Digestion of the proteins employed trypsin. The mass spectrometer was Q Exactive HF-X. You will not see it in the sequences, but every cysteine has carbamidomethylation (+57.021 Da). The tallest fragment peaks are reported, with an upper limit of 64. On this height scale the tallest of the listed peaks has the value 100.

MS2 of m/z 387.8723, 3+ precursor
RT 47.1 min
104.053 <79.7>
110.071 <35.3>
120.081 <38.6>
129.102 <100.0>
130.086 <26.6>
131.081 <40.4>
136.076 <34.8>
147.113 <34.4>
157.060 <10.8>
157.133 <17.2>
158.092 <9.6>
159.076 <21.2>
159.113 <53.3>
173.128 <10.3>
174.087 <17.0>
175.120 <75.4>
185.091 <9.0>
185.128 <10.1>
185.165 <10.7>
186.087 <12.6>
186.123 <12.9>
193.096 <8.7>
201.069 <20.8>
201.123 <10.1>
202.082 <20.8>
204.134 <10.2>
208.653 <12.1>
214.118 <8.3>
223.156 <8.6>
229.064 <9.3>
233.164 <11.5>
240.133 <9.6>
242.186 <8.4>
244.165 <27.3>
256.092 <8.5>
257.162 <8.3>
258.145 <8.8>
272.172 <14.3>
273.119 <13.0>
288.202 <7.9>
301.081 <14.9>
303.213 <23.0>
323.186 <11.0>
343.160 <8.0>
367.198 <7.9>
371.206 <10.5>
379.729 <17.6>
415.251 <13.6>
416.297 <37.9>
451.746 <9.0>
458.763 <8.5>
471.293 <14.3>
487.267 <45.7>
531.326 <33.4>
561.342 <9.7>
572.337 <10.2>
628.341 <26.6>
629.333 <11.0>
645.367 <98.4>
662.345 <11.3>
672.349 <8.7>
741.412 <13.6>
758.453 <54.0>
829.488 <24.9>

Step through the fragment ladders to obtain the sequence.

A neutral mass of 1160.595 Da follows from the precursor at m/z 387.8723 with charge 3+.

y-ion series, C-terminus onward, starting at 19.018 (water plus a proton):
y1 175.120: +156.102 = R
y2 303.213: +128.093 = K
y3 416.297: +113.084 = L/I
y4 531.326: +115.029 = D
y5 645.367: +114.041 = N
y6 758.453: +113.086 = L/I
y7 829.488: +71.035 = A
Beyond the last y ion, up to the whole peptide (MH+): 332.11 = residues not identified by this step

Together the steps give {332.11}ALNDLKR, with each open stretch written as its mass. L = Leu or Ile.

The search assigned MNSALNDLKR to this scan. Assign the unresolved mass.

332.11: MNS, 332.115 by calculation
Its calculated mass is 1160.597 Da, and the precursor gives 1160.595.

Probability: 0.99
Labelled peaks:
104.05,imm(M)
158.09,y(1)-NH3
175.12,y(1)
208.65,y(3)²⁺
229.06,b(2)-NH3
257.16,y(4)-H2O²⁺
273.12,int. NSA
303.21,y(2)
323.19,y(5)²⁺
343.16,int. LND
379.73,y(6)²⁺
415.25,y(7)²⁺
416.30,y(3)
458.76,y(8)²⁺
531.33,y(4)
628.34,y(5)-NH3
645.37,y(5)
758.45,y(6)
829.49,y(7)